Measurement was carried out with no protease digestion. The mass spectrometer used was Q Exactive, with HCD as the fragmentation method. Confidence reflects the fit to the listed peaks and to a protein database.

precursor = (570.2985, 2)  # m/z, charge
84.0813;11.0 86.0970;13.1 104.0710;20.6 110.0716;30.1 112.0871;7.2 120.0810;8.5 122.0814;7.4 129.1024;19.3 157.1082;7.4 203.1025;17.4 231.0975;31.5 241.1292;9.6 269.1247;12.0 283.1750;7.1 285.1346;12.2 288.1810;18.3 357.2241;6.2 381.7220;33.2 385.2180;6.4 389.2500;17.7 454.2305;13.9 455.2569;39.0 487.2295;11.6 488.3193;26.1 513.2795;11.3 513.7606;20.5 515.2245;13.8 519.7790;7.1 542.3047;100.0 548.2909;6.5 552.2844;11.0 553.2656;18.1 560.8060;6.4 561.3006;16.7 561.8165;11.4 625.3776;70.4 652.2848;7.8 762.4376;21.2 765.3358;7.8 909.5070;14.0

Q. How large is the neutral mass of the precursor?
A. 1138.582 Da [(m/z − 1.00728) × 2].

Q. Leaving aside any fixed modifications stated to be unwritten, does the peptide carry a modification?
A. No modification to report.

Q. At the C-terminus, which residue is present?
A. L/I, that is, leucine or isoleucine.

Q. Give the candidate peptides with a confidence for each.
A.
#1 TEFHHVRTL [99%]

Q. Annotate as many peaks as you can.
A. {"imm(L/I)": 86.0970, "imm(H)": 110.0716, "imm(R-NH3)": 112.0871, "imm(F)": 120.0810, "a2": 203.1025, "b2": 231.0975, "internal FH": 285.1346, "internal VRT": 357.2241, "y6++": 381.7220, "y3": 389.2500, "b7++": 454.2305, "y7++": 455.2569, "a4": 487.2295, "y4": 488.3193, "b4": 515.2245, "y8++": 519.7790, "p-H2O++": 561.3006, "y5": 625.3776, "b5": 652.2848, "y6": 762.4376, "y7": 909.5070}

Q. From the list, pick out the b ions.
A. b2, b4, b5 and b7.

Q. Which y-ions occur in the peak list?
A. y3, y4, y5, y6, y7 and y8.

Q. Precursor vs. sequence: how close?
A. The m/z calculates to 570.3014, so the error is -5.2 ppm.